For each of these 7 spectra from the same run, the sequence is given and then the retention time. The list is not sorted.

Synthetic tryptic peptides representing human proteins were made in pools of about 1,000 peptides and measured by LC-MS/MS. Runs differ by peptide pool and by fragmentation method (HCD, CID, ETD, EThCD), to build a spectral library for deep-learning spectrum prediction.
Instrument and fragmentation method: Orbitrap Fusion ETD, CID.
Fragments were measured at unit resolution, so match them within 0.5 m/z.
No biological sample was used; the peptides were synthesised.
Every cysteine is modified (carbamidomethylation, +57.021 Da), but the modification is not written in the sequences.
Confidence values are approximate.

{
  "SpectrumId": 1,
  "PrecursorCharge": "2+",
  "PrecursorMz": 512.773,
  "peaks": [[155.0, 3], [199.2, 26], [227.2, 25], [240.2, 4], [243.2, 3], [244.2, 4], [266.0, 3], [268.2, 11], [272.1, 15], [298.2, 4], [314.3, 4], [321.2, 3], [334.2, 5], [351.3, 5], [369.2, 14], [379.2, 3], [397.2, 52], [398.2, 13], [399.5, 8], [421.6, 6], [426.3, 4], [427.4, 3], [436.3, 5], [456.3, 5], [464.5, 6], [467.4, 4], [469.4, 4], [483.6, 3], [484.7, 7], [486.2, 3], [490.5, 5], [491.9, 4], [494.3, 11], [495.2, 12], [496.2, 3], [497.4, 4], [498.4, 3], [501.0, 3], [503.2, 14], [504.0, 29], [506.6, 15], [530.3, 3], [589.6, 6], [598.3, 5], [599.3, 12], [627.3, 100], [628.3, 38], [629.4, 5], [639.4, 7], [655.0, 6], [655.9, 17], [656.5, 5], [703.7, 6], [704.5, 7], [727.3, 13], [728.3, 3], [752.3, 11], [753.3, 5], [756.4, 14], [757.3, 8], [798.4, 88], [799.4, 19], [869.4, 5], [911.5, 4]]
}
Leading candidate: LLAQYDSSK 0.99
Assignments: 199.2 a2, 227.2 b2, 298.2 b3, 321.2 y3, 426.3 b4, 436.3 y4, 504.0 precursor-H2O²⁺, 599.3 y5, 704.5 b6, 727.3 y6, 728.3 y6 iso1, 798.4 y7, 799.4 y7 iso1, 911.5 y8
RT: 23.5 min

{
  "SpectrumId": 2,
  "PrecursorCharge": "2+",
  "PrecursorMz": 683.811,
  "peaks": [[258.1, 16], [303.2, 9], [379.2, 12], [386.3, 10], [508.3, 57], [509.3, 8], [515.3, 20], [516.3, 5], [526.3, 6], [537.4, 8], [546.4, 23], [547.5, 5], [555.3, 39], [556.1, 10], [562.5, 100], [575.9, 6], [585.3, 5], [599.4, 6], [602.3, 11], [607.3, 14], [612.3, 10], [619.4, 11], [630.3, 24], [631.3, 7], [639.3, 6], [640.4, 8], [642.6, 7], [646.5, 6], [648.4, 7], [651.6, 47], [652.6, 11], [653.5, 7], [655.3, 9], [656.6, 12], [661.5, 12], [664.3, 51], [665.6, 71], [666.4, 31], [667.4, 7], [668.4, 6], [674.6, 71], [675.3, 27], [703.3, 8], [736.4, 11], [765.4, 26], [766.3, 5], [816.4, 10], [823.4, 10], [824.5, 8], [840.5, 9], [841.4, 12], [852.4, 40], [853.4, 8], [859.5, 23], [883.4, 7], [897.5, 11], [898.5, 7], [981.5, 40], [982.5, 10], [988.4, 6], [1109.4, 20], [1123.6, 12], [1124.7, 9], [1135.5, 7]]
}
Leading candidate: AWQESTGVEM(ox)GR 0.99
Assignments: 258.1 b2, 379.2 y3, 386.3 b3, 508.3 y4, 509.3 y4 iso1, 515.3 b4, 516.3 b4 iso1, 546.4 y10-H2O²⁺, 555.3 y10²⁺, 585.3 b5-NH3, 602.3 b5, 607.3 y5, 639.3 y11-H2O²⁺, 646.5 y6-H2O, 648.4 y11²⁺, 664.3 y6, 674.6 precursor-H2O²⁺, 703.3 b6, 765.4 y7, 766.3 y7 iso1, 841.4 b8-H2O, 852.4 y8, 853.4 y8 iso1, 859.5 b8, 981.5 y9, 982.5 y9 iso1, 988.4 b9, 1109.4 y10, 1135.5 b10
RT: 23.5 min

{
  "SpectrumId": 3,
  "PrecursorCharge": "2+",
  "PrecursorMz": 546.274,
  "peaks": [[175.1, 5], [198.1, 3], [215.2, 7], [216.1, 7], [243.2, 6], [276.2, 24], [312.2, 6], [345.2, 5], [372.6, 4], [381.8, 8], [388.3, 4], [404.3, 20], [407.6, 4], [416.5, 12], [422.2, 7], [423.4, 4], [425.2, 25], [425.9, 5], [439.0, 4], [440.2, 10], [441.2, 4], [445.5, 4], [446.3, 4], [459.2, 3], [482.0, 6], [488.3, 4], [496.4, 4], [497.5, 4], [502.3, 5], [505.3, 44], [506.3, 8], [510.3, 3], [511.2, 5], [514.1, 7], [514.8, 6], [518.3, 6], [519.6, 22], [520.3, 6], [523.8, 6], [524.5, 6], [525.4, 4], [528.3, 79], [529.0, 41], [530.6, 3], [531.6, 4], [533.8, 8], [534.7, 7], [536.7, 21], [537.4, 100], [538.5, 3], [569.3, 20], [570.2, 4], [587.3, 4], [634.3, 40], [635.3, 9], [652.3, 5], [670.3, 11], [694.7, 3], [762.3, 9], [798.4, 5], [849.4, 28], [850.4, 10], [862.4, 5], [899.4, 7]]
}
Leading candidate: ELSQETQTR 0.99
Assignments: 175.1 y1, 215.2 a2, 243.2 b2, 276.2 y2, 312.2 b3-H2O, 404.3 y3, 425.2 y7²⁺, 440.2 b4-H2O, 488.3 y4-NH3, 505.3 y4, 506.3 y4 iso1, 537.4 precursor-H2O²⁺, 569.3 b5-H2O, 587.3 b5, 634.3 y5, 635.3 y5 iso1, 670.3 b6-H2O, 762.3 y6, 798.4 b7-H2O, 849.4 y7, 850.4 y7 iso1, 899.4 b8-H2O
RT: 14.1 min

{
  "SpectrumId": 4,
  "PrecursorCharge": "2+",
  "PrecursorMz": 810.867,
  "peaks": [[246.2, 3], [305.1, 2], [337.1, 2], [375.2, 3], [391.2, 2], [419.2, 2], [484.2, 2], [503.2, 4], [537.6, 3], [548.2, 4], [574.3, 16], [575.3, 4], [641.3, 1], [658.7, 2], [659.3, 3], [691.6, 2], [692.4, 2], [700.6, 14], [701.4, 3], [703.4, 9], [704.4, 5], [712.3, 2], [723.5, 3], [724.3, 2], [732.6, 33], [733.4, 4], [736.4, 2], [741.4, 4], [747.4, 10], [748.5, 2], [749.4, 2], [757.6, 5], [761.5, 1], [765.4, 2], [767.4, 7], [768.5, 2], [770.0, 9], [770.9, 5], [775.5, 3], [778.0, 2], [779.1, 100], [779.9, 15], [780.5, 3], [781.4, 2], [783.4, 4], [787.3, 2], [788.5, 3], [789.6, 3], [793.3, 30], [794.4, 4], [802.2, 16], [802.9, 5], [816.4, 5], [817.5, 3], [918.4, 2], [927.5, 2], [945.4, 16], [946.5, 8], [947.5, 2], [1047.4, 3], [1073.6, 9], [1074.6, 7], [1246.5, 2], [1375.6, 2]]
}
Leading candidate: (ac)-DM(ox)NEKELEAQEAR 0.90
Assignments: 246.2 y2, 305.1 b2, 375.2 y3, 503.2 y4, 548.2 b4, 574.3 y5, 575.3 y5 iso1, 659.3 b5-NH3, 703.4 y6, 704.4 y6 iso1, 732.6 y12²⁺, 787.3 b6-H2O, 802.2 precursor-H2O²⁺, 816.4 y7, 817.5 y7 iso1, 918.4 b7, 927.5 y8-H2O, 945.4 y8, 946.5 y8 iso1, 1047.4 b8, 1073.6 y9, 1074.6 y9 iso1, 1375.6 b11
RT: 23.3 min

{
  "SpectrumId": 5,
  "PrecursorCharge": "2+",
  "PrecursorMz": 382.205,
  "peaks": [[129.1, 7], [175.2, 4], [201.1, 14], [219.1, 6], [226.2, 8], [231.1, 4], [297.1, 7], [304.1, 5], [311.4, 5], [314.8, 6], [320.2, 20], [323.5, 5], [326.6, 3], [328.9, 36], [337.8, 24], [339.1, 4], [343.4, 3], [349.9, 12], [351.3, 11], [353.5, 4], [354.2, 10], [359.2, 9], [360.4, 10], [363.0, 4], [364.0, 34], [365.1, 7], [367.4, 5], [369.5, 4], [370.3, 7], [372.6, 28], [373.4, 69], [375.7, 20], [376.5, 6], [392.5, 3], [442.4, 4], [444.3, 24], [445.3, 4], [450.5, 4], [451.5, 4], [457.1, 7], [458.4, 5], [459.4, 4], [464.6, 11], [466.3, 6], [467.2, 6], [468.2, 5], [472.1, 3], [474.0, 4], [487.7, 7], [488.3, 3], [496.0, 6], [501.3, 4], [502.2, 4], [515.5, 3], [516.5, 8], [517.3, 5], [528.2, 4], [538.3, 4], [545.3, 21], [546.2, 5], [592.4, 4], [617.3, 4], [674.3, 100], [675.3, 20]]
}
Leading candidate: KPAFTEA 0.98
Assignments: 201.1 y2-H2O, 219.1 y2, 226.2 b2, 297.1 b3, 320.2 y3, 328.9 b6-H2O²⁺, 337.8 b6²⁺, 373.4 precursor-H2O²⁺, 444.3 b4, 445.3 b4 iso1, 467.2 y4, 538.3 y5, 545.3 b5, 546.2 b5 iso1, 617.3 y6-H2O, 674.3 b6, 675.3 b6 iso1
RT: 20.5 min

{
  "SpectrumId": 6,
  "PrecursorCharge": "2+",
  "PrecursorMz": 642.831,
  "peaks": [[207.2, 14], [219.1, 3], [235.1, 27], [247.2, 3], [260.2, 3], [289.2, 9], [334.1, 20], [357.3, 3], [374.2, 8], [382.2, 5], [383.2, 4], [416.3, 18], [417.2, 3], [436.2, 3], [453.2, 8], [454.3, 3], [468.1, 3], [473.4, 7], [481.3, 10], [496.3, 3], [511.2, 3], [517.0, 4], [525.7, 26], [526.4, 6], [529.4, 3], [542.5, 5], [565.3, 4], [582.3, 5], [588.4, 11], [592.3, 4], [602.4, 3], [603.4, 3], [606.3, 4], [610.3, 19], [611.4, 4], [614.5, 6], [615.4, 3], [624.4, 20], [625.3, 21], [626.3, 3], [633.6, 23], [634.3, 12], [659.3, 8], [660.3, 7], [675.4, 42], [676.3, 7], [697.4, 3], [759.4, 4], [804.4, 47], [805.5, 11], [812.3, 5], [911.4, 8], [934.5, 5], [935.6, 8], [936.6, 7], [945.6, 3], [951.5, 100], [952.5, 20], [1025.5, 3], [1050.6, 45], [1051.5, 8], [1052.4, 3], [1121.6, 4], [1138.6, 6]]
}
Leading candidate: YAVFESDVNLK 0.99
Assignments: 207.2 a2, 235.1 b2, 260.2 y2, 334.1 b3, 357.3 y3-NH3, 374.2 y3, 453.2 a4, 473.4 y4, 481.3 b4, 525.7 y9²⁺, 582.3 a5, 588.4 y5, 592.3 b5-H2O, 610.3 b5, 611.4 b5 iso1, 633.6 precursor-H2O²⁺, 675.4 y6, 676.3 y6 iso1, 697.4 b6, 804.4 y7, 805.5 y7 iso1, 812.3 b7, 911.4 b8, 934.5 y8-NH3, 951.5 y8, 952.5 y8 iso1, 1025.5 b9, 1050.6 y9, 1051.5 y9 iso1, 1138.6 b10
RT: 38.6 min

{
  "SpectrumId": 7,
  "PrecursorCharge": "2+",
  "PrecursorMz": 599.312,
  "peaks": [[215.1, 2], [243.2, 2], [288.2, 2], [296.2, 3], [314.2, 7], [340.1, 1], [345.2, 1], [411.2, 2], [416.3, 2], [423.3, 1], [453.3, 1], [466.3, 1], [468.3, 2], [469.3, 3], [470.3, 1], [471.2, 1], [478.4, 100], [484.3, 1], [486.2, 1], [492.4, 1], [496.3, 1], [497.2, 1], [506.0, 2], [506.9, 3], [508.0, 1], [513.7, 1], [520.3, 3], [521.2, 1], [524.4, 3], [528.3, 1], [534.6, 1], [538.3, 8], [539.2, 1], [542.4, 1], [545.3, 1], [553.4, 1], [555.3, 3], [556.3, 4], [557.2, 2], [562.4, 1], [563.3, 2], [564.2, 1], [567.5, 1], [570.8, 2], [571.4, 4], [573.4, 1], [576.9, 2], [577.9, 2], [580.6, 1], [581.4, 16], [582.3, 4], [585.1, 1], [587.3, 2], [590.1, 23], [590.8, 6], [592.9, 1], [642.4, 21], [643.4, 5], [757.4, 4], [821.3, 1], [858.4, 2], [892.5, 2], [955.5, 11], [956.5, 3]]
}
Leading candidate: ELPTDPEGALR 0.99
Assignments: 243.2 b2, 288.2 y2, 469.3 y9-H2O²⁺, 478.4 y9²⁺, 538.3 b5-H2O, 539.2 b5-H2O iso1, 556.3 b5, 590.1 precursor-H2O²⁺, 642.4 y6, 643.4 y6 iso1, 757.4 y7, 955.5 y9, 956.5 y9 iso1
RT: 33.5 min